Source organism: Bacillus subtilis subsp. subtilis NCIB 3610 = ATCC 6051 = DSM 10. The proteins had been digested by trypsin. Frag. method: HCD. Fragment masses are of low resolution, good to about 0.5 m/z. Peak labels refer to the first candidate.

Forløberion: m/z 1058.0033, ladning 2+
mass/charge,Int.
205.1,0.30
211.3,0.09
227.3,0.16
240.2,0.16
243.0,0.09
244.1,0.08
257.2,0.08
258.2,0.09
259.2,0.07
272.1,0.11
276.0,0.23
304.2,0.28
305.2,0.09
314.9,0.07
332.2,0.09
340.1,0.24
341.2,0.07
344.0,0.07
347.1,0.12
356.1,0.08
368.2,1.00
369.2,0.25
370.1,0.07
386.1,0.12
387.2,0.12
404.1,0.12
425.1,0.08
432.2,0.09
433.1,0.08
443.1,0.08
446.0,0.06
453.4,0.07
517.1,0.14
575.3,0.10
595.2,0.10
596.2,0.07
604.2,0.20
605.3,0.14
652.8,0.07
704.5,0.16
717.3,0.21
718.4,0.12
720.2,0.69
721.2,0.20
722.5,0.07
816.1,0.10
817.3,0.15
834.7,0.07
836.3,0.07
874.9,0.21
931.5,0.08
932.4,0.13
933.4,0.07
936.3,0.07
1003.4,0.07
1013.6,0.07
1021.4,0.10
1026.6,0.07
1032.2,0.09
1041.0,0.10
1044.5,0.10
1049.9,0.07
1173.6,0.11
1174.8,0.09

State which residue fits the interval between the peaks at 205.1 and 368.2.
The peaks are 163.1 apart, matching tyrosine (Y) with residue mass 163.1.

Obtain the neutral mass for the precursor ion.
First m/z − 1.00728, then × 2: 2113.992 Da.

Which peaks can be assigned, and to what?
mz,ion
276.0,y2 +EK
404.1,y3 +Q
517.1,y4 +L
604.2,y5 +S
717.3,y6 +L
931.5,y8 +DV
1044.5,y9 +L
1173.6,y10 +E
205.1,b2 +M(+15.99)G
368.2,b3 +Y
386.1,y3-H2O
1026.6,y9-H2O
340.1,a3
369.2,b3 13C
718.4,y6 13C
1174.8,y10 13C

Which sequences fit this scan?
1. M(+15.99)GYPSFNEELDVLSLQEK (99%)